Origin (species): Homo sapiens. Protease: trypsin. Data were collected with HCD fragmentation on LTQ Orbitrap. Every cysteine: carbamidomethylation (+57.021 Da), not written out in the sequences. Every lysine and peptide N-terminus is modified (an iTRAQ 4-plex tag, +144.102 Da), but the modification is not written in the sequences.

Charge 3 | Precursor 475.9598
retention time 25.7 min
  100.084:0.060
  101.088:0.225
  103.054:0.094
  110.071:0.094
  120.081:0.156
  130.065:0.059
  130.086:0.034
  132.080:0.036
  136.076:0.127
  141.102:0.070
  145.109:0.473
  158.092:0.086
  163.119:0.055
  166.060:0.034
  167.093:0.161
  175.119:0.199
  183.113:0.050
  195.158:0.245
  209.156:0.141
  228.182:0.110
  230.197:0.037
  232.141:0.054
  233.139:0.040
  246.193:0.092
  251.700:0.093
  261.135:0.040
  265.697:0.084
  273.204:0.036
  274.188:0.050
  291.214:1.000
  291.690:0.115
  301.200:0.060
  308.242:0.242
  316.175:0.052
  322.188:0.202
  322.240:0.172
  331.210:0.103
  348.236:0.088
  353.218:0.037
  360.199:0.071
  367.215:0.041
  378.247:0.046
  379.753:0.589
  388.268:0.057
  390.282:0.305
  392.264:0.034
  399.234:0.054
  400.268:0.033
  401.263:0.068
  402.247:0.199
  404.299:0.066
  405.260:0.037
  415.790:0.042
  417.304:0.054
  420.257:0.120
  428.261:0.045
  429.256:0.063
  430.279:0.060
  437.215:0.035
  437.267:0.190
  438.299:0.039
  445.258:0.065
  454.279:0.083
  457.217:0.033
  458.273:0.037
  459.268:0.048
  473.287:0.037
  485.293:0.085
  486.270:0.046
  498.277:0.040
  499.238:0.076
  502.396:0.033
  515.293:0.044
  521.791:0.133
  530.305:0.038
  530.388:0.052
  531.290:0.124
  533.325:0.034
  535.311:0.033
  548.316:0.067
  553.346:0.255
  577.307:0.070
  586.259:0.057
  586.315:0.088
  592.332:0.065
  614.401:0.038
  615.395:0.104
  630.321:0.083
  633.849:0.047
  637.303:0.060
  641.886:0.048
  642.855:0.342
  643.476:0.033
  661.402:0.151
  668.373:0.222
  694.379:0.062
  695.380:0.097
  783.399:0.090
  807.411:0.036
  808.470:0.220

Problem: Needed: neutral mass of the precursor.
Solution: The value is 1424.858 Da, the product of (m/z − 1.00728) and 3.

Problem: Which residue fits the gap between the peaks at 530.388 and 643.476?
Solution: The observed gap, 113.088, agrees with the residue mass of leucine or isoleucine (L/I), 113.084.

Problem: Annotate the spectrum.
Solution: {"y1 +K": 291.214, "y2 +V": 390.282, "y3 +Y": 553.346, "y4 +D": 668.373, "y5 +N[Deamidated]": 783.399, "b1 +K": 417.304, "b1^2+": 209.156, "b2 +L": 530.388, "b2^2+": 265.697, "b3 +I": 643.476, "b3^2+": 322.240, "b4^2+ +N[Deamidated]": 379.753, "b5^2+ +D": 437.267, "y1-H2O": 273.204, "y1-NH3": 274.188, "b5-H2O^2+": 428.261, "a2": 502.396, "imm(Y)": 136.076, "cleaved tag": 145.109}

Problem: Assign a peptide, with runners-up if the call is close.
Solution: {"KLIN[Deamidated]DYVK": "secure"}

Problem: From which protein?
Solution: Alpha-1-antichymotrypsin (SERPINA3, P01011), residues 178 to 185.